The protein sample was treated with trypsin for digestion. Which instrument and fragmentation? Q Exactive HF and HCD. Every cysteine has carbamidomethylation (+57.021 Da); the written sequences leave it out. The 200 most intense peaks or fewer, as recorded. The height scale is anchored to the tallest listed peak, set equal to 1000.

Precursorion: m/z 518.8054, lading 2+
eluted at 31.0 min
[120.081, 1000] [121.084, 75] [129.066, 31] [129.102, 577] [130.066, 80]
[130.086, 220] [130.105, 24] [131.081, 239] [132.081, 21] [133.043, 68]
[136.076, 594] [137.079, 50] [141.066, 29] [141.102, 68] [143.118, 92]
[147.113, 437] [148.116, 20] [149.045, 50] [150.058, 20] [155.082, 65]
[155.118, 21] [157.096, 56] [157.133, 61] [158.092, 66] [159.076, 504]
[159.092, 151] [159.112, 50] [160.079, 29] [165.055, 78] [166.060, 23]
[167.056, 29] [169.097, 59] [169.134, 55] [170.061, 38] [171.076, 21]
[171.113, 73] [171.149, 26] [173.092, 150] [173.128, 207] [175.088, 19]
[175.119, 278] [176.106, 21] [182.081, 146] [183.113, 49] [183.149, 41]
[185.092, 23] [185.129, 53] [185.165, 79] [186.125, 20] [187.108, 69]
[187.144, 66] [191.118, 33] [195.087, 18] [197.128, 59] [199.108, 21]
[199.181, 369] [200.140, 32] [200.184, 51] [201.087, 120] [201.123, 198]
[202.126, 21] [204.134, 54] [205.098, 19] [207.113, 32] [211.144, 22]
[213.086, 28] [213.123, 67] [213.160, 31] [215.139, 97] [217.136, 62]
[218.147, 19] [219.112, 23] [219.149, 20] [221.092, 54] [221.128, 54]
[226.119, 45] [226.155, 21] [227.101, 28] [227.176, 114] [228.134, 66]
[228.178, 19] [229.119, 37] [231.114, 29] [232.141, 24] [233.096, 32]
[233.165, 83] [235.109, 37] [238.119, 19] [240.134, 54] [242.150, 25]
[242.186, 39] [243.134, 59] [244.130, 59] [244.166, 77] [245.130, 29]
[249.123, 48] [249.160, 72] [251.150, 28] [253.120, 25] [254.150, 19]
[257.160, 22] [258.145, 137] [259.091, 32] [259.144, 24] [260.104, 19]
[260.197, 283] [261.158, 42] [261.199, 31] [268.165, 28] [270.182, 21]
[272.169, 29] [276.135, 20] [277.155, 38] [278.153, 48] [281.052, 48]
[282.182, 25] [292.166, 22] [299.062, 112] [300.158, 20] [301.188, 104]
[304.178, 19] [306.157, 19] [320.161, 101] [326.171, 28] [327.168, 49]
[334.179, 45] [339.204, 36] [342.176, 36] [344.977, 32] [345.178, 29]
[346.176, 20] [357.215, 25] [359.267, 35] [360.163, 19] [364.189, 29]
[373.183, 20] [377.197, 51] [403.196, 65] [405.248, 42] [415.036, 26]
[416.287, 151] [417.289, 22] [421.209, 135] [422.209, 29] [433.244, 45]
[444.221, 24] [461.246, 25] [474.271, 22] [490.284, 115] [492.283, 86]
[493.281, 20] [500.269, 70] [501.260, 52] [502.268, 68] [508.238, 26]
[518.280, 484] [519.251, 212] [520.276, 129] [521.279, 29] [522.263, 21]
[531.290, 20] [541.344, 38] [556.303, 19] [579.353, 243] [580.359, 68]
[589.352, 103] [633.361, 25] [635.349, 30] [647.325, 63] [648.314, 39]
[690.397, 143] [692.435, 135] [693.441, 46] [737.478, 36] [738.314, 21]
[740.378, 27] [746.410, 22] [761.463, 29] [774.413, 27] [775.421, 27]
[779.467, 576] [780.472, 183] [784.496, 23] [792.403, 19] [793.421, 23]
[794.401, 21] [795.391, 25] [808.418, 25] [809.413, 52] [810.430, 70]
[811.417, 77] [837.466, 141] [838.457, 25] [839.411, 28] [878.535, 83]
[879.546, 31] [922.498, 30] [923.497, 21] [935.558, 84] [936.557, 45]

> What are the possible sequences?
TGVSLYGVIK - very strong, 99%

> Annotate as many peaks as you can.
mz,ion
129.102,y1-H2O
130.086,y1-NH3
130.105,y1-H2O 13C
131.081,a2
136.076,imm(Y)
137.079,imm(Y) 13C
141.066,b2-H2O
147.113,y1
148.116,y1 13C
159.076,b2
160.079,b2 13C
226.119,GVS-H2O internal
240.134,b3-H2O
242.186,y2-H2O
244.130,GVS internal
258.145,b3
260.197,y2
261.199,y2 13C
270.182,GVI internal
320.161,YGV internal
327.168,b4-H2O
334.179,LYG internal
345.178,b4
346.176,SLY-H2O internal
357.215,GVSL internal
359.267,y3
364.189,SLY internal
416.287,y4
417.289,y4 13C
421.209,SLYG internal
422.209,SLYG internal 13C
433.244,LYGV internal
579.353,y5
580.359,y5 13C
692.435,y6
693.441,y6 13C
761.463,y7-H2O
779.467,y7
780.472,y7 13C
878.535,y8
879.546,y8 13C
935.558,y9
936.557,y9 13C

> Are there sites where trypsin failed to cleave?
The peptide contains none.

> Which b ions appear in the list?
b2, b3 and b4.